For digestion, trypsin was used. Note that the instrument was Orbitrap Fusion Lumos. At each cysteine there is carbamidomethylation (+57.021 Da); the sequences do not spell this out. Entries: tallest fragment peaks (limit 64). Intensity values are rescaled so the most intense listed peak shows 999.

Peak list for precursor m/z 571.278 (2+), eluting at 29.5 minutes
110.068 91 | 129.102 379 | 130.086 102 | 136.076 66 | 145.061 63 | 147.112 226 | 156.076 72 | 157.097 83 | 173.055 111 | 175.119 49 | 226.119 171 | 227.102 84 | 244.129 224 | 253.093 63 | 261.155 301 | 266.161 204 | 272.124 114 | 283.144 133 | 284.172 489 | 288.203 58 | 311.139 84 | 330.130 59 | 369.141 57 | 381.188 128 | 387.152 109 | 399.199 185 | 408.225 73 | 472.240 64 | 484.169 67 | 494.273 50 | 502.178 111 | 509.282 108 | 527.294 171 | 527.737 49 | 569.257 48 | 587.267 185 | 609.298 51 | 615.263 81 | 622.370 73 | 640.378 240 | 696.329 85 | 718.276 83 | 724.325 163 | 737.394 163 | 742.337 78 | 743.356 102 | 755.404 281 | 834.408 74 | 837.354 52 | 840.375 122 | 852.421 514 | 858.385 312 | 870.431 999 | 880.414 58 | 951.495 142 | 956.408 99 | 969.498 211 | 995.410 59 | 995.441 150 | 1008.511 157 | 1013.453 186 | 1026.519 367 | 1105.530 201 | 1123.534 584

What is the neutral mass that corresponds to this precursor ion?
1140.541 Da [(m/z − 1.00728) × 2].

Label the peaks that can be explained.
129.10 [y1-H2O], 130.09 [y1-NH3], 145.06 [a2], 147.11 [y1], 157.10 [internal GV], 173.06 [b2], 244.13 [a3], 253.09 [internal DH], 266.16 [y2-H2O], 272.12 [b3], 284.17 [y2], 330.13 [internal VDD], 369.14 [b4-H2O], 381.19 [y3-H2O], 387.15 [b4], 399.20 [y3], 472.24 [internal DDIK], 484.17 [b5-H2O], 494.27 [internal IKDH], 502.18 [b5], 509.28 [y4-H2O], 527.29 [y4], 587.27 [a6], 615.26 [b6], 622.37 [y5-H2O], 640.38 [y5], 737.39 [y6-H2O], 743.36 [b7], 755.40 [y6], 840.38 [b8-H2O], 852.42 [y7-H2O], 858.39 [b8], 870.43 [y7], 951.50 [y8-H2O], 969.50 [y8], 995.44 [b9], 1008.51 [y9-H2O], 1026.52 [y9]

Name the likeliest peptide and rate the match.
N[+0.9840]GVDDIKDHK, 99%

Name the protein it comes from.
Protein kinase domain-containing protein (g.16810, A0A1B6EMR9, Cuerna arida), residues 311 to 320.

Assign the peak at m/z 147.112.
At m/z 147.112: y1, corresponding to the last residue (K), charge 1+.

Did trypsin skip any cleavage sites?
1, C-terminal to K7.

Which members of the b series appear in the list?
b2, b3, b4, b5, b6, b7, b8 and b9.